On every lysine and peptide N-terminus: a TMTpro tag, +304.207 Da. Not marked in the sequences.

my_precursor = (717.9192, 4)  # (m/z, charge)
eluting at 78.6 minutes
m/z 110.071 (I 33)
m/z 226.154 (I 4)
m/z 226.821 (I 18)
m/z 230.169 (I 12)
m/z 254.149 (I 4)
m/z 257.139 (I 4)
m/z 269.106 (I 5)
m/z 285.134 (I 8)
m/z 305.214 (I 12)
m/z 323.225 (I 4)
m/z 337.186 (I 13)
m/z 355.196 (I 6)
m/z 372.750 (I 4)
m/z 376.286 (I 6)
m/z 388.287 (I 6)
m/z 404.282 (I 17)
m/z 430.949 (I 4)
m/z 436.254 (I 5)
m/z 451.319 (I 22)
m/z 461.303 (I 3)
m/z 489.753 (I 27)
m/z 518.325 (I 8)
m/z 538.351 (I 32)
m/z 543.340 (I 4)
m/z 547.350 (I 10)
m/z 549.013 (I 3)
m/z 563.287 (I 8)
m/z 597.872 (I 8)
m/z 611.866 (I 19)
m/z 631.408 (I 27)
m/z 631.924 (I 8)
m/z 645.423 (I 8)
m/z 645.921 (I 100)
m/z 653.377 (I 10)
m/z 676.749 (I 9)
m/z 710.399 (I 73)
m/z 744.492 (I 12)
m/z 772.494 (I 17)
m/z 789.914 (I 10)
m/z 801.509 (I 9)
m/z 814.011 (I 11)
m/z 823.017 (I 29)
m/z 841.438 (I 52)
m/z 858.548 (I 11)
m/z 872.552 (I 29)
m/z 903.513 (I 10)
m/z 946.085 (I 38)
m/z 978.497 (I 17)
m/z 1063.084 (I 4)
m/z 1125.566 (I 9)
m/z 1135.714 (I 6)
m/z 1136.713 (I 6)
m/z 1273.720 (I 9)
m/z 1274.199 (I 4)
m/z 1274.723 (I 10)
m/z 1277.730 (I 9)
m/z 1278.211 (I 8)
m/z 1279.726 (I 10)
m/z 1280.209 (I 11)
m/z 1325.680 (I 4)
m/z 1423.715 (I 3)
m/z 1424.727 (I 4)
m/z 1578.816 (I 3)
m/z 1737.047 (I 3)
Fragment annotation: 110.071 is imm. H, 254.149 is PGV internal, 257.139 is FH-CO internal, 269.106 is HM internal, 285.134 is FH internal, 305.214 is cleaved tag, 355.196 is PGVT internal, 376.286 is a1+, 404.282 is b1+, 451.319 is y1+, 461.303 is b2+, 489.753 is y6++, 518.325 is b3+, 538.351 is y2+, 547.350 is GGK internal, 563.287 is y7++, 631.408 is b4+, 645.921 is b8++, 653.377 is y3+, 676.749 is b15+++, 710.399 is y4+, 744.492 is b5+, 772.494 is b11++, 789.914 is y12++, 801.509 is b6+, 814.011 is b12-H2O++, 823.017 is b12++, 841.438 is y5+, 872.552 is b13++, 946.085 is b14++, 978.497 is y6+, 1063.084 is y15++, 1125.566 is y7+, 1325.680 is y9+, 1578.816 is y12+
Interpretation: VGGLLGGKPGVTVFHMGDSK
Estimated confidence: 99%
Elemental formula: C111[13C]21H217N27[15N]6O34S; Error: -1.3 ppm; Explained intensity: 75%; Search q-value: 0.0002

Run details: Digestion protease: trypsin. MS used: Orbitrap Fusion Lumos.